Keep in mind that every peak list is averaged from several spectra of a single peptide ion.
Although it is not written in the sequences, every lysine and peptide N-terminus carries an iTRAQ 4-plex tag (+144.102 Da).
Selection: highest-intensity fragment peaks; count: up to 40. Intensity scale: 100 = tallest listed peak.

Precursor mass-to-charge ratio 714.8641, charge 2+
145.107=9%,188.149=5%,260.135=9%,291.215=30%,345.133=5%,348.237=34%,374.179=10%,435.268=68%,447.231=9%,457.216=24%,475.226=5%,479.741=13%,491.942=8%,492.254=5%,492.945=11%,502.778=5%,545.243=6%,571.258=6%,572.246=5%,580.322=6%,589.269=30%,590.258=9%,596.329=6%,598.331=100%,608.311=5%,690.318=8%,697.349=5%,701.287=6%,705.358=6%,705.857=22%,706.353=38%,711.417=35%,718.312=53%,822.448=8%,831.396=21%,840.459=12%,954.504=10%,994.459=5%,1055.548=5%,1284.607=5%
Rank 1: DNTNEIYSGK
Probability: 99%
Other candidates: none
PTMs: only the fixed ones
Calculated mass: 1427.7136 Da
Share of listed intensity explained: 86%
Bonds covered: 9 of 9
Interpreted peaks:
ion	m/z
y(1)+	291.215
y(2)+	348.237
y(3)+	435.268
y(4)+	598.331
y(5)+	711.417
y(6)+	840.459
y(7)+	954.504
y(8)+	1055.548
b(1)+	260.135
b(2)+	374.179
b(3)+	475.226
b(4)+	589.269
b(5)+	718.312
b(6)+	831.396
b(7)+	994.459
y(4)-H2O+	580.322
y(6)-H2O+	822.448
b(3)-H2O+	457.216
b(4)-H2O+	571.258
b(4)-NH3+	572.246
b(5)-NH3+	701.287
a(3)+	447.231
a(5)+	690.318
prec-H2O++	705.857
prec-NH3++	706.353
intact tag	145.107

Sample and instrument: The material is from Plasmodium falciparum. These are HCD spectra.